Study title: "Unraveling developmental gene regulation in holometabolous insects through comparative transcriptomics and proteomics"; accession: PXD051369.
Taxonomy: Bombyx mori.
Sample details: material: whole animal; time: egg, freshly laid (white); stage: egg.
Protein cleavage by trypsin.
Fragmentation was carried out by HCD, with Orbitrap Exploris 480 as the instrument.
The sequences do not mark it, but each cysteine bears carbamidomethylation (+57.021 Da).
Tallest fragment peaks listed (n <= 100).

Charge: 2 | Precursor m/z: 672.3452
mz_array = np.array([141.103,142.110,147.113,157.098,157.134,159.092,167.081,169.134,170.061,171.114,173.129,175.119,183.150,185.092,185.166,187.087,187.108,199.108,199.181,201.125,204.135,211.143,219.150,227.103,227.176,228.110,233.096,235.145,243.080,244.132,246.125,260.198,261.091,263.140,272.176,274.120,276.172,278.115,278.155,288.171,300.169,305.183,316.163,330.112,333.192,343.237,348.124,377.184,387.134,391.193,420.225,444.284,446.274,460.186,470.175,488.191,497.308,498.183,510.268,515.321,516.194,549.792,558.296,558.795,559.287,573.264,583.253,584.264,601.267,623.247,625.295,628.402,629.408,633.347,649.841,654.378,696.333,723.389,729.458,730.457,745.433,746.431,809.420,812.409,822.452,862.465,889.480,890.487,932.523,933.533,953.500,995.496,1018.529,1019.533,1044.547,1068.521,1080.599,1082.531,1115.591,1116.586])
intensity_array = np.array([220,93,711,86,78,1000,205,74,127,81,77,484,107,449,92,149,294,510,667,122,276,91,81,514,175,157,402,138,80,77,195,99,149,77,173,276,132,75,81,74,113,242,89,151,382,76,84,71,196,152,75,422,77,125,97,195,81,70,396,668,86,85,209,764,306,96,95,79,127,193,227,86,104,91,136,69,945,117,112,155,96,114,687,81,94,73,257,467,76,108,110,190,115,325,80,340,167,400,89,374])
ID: FKDMVNYIWK
Match confidence: confident
PTMs: none | Formula: C65H94N14O15S | Calculated mass: 1342.6744 Da | Share of listed intensity explained: 15% | Backbone bonds with an ion: 7 of 9 | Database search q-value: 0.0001 | Organism: Bombyx mori | Order not shown by the fragments: F1-K2, N6-Y7
Fragment matches: 147.11 y1, 159.09 imm W, 276.17 b2, 316.16 y2-NH3, 333.19 y2, 391.19 b3, 446.27 y3, 723.39 y5, 822.45 y6, 953.50 y7, 1068.52 y8
Further peaks fit a co-eluting peptide: ILPECTLPLTGK, 2+, precursor 671.38. Ions: 204.14 y2, 227.18 b2, 305.18 y3, 515.32 y5, 628.40 y6, 889.48 y8, 1018.53 y9